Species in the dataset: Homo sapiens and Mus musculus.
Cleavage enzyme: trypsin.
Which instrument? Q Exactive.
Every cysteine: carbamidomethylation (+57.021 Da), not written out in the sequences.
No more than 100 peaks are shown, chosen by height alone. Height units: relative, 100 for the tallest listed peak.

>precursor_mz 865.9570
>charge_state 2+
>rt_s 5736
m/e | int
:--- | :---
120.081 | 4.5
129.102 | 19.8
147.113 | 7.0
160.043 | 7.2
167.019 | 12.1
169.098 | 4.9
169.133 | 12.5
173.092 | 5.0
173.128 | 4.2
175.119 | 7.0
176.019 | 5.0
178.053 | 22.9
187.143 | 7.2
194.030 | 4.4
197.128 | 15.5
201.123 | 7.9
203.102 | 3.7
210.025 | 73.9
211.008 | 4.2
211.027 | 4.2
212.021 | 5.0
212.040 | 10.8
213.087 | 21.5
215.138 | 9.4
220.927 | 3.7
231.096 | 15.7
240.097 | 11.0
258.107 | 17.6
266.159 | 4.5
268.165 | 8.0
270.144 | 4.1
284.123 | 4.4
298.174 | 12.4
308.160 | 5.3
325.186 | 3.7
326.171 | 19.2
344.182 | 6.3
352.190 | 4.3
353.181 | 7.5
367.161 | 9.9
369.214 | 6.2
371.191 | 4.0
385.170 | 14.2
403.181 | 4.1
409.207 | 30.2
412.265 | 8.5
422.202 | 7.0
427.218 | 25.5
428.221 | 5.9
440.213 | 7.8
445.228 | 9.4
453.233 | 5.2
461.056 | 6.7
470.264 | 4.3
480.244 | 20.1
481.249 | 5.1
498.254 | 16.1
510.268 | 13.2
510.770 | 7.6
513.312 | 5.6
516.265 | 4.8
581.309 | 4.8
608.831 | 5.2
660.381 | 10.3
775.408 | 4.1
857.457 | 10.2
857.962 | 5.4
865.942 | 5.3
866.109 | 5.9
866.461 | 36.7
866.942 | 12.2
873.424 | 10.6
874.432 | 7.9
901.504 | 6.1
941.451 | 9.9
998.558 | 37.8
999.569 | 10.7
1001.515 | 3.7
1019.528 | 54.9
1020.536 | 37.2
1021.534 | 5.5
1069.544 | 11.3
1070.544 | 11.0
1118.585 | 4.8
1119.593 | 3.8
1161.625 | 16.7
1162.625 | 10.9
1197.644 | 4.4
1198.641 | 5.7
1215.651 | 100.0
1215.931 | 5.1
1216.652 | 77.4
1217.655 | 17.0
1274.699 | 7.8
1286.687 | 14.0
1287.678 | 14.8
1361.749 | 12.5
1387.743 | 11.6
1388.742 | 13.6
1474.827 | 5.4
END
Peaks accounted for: 147.113 [y1 +K] | 412.265 [y3 +HK] | 513.312 [y4 +T] | 660.381 [y5 +F] | 775.408 [y6 +D] | 1019.528 [y8 +PF] | 510.268 [y8++] | 1118.585 [y9 +V] | 1215.651 [y10 +P] | 1286.687 [y11 +A] | 1387.743 [y12 +T] | 231.096 [b2 +ET] | 344.182 [b3 +I] | 445.228 [b4 +T] | 516.265 [b5 +A] | 129.102 [y1-H2O] | 453.233 [y7-NH3++] | 1001.515 [y8-H2O] | 1197.644 [y10-H2O] | 213.087 [b2-H2O] | 326.171 [b3-H2O] | 427.218 [b4-H2O] | 498.254 [b5-H2O] | 203.102 [a2] | 268.165 [APV internal] | 270.144 [TAP internal] | 369.214 [TAPV internal] | 120.081 [Imm-F] | 428.221 [b4-H2O isotope] | 510.770 [y8++ isotope] | 1020.536 [y8 isotope] | 1021.534 [y8 2nd isotope] | 1119.593 [y9 isotope] | 1198.641 [y10-H2O isotope] | 1216.652 [y10 isotope] | 1217.655 [y10 2nd isotope] | 1388.742 [y12 isotope]
Candidates, best first:
  ETITAPVPFDFTHKK (prob. 99%)
Monoisotopic mass: 1729.9039 Da
Precursor mass error: -2.6 ppm
Backbone bonds with an ion: 11 of 14
Protein match: Elongation factor G, mitochondrial (GFM1, Q96RP9)
Taxon: Homo sapiens
Measured neutral mass: 1729.899 Da
Residues whose order the peaks leave open: E1-T2, P8-F9, H13-K14